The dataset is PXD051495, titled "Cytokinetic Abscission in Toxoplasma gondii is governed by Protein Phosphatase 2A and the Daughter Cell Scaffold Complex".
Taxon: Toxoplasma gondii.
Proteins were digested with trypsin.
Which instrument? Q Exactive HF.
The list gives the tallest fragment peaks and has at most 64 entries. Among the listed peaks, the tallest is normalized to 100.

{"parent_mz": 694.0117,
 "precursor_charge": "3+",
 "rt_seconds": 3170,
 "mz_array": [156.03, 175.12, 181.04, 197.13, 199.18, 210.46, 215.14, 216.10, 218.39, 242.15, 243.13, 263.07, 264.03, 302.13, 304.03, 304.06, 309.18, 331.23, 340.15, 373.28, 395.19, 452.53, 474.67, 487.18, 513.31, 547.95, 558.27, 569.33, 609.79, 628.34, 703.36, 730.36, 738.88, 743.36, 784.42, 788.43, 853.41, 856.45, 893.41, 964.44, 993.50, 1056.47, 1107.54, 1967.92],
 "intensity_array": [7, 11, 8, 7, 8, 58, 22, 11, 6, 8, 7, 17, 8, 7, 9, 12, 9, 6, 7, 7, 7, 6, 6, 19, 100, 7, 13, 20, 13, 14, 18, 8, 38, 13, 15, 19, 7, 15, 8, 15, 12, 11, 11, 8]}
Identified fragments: y1 (175.12), a2 (215.14), LQ internal (242.15), b2 (243.13), DM(+15.99) internal (263.07), b3-H2O (340.15), b4-H2O (487.18), y4 (513.31), y10-NH3++ (609.79), y5 (628.34), y12++ (703.36), y13-NH3++ (730.36), y13++ (738.88), y6 (743.36), y15-NH3++ (853.41), y7 (856.45), y8 (993.50), y9 (1107.54)
Proposed peptide: ELDM(+15.99)VAGLQNHIDDPQLR (high, 99%)
Chemical formula: C87H142N26O31S
Calculated mass: 2079.0055 Da
Backbone bonds with an ion: 10 of 17
From protein: Alpha-1,4 glucan phosphorylase (TGME49_310670, S8EYF4)
Location: 562-579
Organism: Toxoplasma gondii
Precursor neutral mass: 2079.013 Da